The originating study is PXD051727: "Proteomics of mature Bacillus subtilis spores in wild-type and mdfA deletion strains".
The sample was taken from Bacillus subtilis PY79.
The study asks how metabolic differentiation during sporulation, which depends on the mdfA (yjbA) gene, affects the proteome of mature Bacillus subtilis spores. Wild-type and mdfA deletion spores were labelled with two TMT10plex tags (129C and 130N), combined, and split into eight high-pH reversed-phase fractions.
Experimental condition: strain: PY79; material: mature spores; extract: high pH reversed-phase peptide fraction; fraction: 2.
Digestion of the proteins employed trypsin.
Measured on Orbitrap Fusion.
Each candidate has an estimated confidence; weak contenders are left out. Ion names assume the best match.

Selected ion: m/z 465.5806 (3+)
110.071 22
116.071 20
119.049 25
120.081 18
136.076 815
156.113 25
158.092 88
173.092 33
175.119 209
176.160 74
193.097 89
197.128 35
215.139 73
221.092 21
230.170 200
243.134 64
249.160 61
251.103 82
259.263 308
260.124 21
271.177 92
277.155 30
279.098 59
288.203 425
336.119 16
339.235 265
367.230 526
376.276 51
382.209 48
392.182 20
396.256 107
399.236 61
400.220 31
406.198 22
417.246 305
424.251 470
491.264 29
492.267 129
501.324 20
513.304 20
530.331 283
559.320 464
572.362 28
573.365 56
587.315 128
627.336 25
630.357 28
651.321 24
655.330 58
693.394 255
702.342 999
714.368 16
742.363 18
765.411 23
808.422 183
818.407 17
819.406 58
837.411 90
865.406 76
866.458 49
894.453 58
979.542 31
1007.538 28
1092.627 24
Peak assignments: 702.342: b4, 136.076: imm(Y), 367.230: b1, 424.251: b2, 559.320: a3, 288.203: y2, 417.246: y3, 530.331: y4, 339.235: a1, 693.394: y5, 175.119: y1, 230.170: intact tag, 808.422: y6, 587.315: b3, 396.256: a2, 271.177: y2-NH3, 837.411: a5, 193.097: internal-GY-CO, 158.092: y1-NH3, 251.103: internal-YD-CO, 865.406: b5, 215.139: internal-IE-CO, 243.134: internal-IE, 249.160: internal-YI-CO, 399.236: y3-H2O, 279.098: internal-YD, 400.220: y3-NH3, 277.155: internal-YI, 406.198: internal-YIE, 110.071: imm(H), 221.092: internal-GY, 392.182: internal-DYI, 513.304: y4-NH3, 336.119: internal-GYD
Sequences that fit:
1) (tmt)-HGYDYIEIR | near certain, 99%
Elemental formula: C61[13C]4H96N15[15N]O18
Theoretical neutral mass: 1393.7193 Da
Precursor error: +0.5 ppm
Explained intensity: 83%
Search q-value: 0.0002
Source protein: Inosose isomerase (iolI, P42419)
Location: 26-34
Protein's organism: Bacillus subtilis
Order taken from the database: none